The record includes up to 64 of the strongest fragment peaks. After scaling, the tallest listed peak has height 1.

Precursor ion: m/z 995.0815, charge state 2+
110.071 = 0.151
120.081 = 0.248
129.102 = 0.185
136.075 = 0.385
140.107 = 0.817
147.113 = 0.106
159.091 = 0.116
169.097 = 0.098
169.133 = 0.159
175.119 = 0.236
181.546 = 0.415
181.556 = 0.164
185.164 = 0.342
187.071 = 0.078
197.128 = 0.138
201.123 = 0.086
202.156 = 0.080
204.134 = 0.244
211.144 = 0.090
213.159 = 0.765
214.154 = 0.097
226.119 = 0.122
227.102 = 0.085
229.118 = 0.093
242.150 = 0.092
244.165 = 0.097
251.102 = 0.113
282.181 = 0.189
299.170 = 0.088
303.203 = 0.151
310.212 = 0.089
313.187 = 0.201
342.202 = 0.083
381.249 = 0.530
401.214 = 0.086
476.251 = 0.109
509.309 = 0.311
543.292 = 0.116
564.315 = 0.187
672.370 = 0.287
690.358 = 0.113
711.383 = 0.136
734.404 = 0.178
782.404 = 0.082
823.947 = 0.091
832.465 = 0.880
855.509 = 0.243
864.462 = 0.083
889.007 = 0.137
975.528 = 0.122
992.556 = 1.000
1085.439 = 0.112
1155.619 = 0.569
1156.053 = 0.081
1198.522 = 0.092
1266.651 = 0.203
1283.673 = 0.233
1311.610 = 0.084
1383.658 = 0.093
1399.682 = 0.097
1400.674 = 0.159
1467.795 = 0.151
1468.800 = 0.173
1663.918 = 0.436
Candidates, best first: {"VLIPVK(+56.03)QYPK(+56.03)FNFVGK": 0.90}
Monoisotopic mass: 1988.1499 Da
Error: -0.7 ppm
Backbone bonds with an ion: 11 of 15
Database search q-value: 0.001
Order not shown by the fragments: V1-L2, P4-V5, P9-K10, N12-F13
Explained peaks: [(120.08, "imm F"), (129.10, "y1-H2O"), (136.08, "imm Y"), (147.11, "y1"), (169.13, "internal PV-CO"), (185.16, "a2"), (197.13, "internal PV"), (204.13, "y2"), (211.14, "internal IP"), (213.16, "b2"), (282.18, "internal PK(+56.03)"), (303.20, "y3"), (310.21, "internal IPV"), (313.19, "internal K(+56.03)Q"), (381.25, "internal PVK(+56.03)"), (476.25, "internal K(+56.03)QY"), (509.31, "internal PVK(+56.03)Q"), (543.29, "internal PK(+56.03)FN"), (564.32, "y5"), (672.37, "internal PVK(+56.03)QY"), (690.36, "internal PK(+56.03)FNF"), (711.38, "y6"), (734.40, "y11++"), (823.95, "y13-NH3++"), (832.47, "y13++"), (889.01, "y14++"), (975.53, "y8-NH3"), (992.56, "y8"), (1155.62, "y9"), (1266.65, "y10-NH3"), (1283.67, "y10"), (1467.80, "y11"), (1468.80, "y11 isotope"), (1663.92, "y13")]

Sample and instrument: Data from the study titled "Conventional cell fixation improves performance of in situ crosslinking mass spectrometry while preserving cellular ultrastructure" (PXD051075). Organisms in this study: Escherichia coli and Homo sapiens. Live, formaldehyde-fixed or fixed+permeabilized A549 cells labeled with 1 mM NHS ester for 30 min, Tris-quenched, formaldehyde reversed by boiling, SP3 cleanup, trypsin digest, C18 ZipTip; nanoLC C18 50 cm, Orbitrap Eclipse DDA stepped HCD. Digestion: trypsin. Fragmentation by HCD; spectra measured on Orbitrap Eclipse.